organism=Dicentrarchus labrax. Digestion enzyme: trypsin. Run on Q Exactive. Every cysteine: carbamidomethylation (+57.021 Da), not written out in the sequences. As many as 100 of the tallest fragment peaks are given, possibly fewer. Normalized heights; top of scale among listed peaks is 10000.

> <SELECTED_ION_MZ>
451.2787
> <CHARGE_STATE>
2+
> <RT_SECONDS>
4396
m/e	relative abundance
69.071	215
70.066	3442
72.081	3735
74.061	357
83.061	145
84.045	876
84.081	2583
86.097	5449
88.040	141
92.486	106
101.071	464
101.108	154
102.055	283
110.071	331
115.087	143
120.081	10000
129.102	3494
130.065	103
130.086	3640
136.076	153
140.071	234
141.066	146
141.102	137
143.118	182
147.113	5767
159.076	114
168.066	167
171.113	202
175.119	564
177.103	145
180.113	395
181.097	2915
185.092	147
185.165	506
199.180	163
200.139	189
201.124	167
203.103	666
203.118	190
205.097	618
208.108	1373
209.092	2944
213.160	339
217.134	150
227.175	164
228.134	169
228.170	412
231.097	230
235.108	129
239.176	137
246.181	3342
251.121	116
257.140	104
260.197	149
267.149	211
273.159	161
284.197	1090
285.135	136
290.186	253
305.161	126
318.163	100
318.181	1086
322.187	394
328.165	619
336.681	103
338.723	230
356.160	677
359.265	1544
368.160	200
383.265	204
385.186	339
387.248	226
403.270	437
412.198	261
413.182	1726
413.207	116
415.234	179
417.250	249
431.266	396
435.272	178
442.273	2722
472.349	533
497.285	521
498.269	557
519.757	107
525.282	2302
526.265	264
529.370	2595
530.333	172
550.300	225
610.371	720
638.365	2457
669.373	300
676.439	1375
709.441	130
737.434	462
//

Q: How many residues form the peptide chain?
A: Residue count: 8.

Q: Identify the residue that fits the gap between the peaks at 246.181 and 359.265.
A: Peak-to-peak difference 113.084; matches leucine or isoleucine (L/I), residue mass 113.084.

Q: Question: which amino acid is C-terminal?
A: Lysine, symbol K.

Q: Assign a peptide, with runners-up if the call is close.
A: QPFGLIVK (confidence 99%)

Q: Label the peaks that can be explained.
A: 120.081 = imm F, 147.113 = y1, 86.097 = imm L/I, 72.081 = imm V, 130.086 = y1-NH3, 129.102 = y1-H2O, 70.066 = imm P, 246.181 = y2, 209.092 = b2-NH3, 442.273 = precursor-H2O²⁺, 529.370 = y5, 84.081 = imm K-NH3, 638.365 = b6-H2O, 525.282 = b5-H2O, 413.182 = b4-NH3, 359.265 = y3, 676.439 = y6, 208.108 = b2-H2O, 284.197 = GLI internal, 318.181 = FGL internal, 84.045 = imm Q-NH3, 356.160 = b3-NH3, 205.097 = FG internal, 472.349 = y4, 185.165 = IV-CO internal, 101.071 = a1, 737.434 = b7-H2O, 228.170 = y2-H2O, 431.266 = FGLI internal, 213.160 = IV internal, 526.265 = b5-NH3, 412.198 = b4-H2O, 338.723 = y6²⁺, 387.248 = y7²⁺, 383.265 = GLIV internal, 171.113 = GL internal, 143.118 = GL-CO internal, 415.234 = PFGL internal, 227.175 = LI internal, 199.180 = LI-CO internal, 101.108 = imm K, 177.103 = FG-CO internal

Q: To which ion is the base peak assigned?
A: m/z 120.081 corresponds to imm F, i.e. the immonium ion of phenylalanine.

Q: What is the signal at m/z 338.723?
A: The peak at m/z 338.723 belongs to y6²⁺, i.e. the last 6 residues (FGLIVK), charge 2+.

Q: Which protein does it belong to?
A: Alpha glucosidase 2 (gaa2, A0A8C4NY26), residues 251 to 258.

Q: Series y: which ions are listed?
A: y1, y2, y3, y4, y5, y6 and y7.